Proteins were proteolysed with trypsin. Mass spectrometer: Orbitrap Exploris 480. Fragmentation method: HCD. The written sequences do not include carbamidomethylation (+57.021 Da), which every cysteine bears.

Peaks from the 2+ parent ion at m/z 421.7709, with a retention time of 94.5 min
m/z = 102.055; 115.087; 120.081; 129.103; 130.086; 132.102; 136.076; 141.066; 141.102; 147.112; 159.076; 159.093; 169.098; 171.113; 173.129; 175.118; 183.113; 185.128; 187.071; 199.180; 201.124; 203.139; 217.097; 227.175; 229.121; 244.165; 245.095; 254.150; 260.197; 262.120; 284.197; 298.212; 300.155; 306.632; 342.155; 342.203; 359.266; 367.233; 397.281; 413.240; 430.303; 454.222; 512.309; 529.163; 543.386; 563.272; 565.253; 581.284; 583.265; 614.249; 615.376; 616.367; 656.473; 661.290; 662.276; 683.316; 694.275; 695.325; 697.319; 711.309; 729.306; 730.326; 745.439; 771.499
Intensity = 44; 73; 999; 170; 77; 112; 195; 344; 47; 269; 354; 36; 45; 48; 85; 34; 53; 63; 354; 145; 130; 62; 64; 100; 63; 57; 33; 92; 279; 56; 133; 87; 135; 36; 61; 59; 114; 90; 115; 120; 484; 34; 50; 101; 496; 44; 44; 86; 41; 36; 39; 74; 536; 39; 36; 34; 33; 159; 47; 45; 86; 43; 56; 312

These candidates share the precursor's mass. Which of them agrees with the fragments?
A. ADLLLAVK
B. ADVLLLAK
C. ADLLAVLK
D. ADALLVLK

Answer: C
b and y ions that find a matching peak: 8 for A, 5 for B, 10 for C and 6 for D.

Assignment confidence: very high, 98%
Peak annotations:
656.473 y6+
543.386 y5+
430.303 y4+
159.076 a2+
187.071 b2+
771.499 y7+
260.197 y2+
147.112 y1+
129.103 y1-H2O+
199.180 internal-LL-CO
300.155 b3+
284.197 internal-LAV
201.124 internal-DL-CO
413.240 b4+
397.281 internal-LLAV
359.266 y3+
227.175 internal-LL
298.212 internal-LLA
130.086 y1-NH3+
229.121 internal-DL
185.128 internal-LA
342.203 internal-DLL
171.113 internal-AV